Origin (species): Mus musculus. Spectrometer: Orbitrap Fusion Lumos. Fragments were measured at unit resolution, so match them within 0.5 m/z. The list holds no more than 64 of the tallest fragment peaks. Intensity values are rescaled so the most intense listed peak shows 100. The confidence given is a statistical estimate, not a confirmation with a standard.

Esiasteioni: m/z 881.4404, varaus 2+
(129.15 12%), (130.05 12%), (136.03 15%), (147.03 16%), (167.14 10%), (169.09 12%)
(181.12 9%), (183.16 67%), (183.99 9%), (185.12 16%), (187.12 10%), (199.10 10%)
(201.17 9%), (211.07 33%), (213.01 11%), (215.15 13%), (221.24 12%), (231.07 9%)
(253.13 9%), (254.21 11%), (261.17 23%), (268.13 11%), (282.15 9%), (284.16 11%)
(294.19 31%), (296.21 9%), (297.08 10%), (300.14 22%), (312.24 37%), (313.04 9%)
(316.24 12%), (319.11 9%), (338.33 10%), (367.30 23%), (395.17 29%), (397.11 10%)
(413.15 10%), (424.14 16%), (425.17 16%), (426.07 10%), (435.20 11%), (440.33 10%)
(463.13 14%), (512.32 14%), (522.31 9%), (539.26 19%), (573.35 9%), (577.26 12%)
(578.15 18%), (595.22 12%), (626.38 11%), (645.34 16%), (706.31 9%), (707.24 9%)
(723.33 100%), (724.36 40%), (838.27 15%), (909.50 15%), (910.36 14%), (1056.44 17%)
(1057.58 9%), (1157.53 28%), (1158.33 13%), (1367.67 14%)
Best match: [Ammonia-loss]-QGLLPLTFADPSDYNK
ID confidence: 0.99
Modifications: ammonia loss on the N-terminus | Calculated monoisotopic mass: 1760.8621 Da | Explained intensity: 42% | Organism: Mus musculus | Neutral mass: 1760.866 Da | Order taken from the database: Q1-G2, P5-L6
Assignments: 147.03: y1, 261.17: y2, 424.14: y3, 539.26: y4, 626.38: y5, 723.33: y6, 838.27: y7, 909.50: y8, 1056.44: y9, 1157.53: y10, 1367.67: y12, 169.09: b2, 282.15: b3, 395.17: b4, 129.15: y1-H2O, 254.21: a3, 367.30: a4, 706.31: b7 or y6-NH3, 136.03: immonium Y, 724.36: y6 isotope, 1057.58: y9 isotope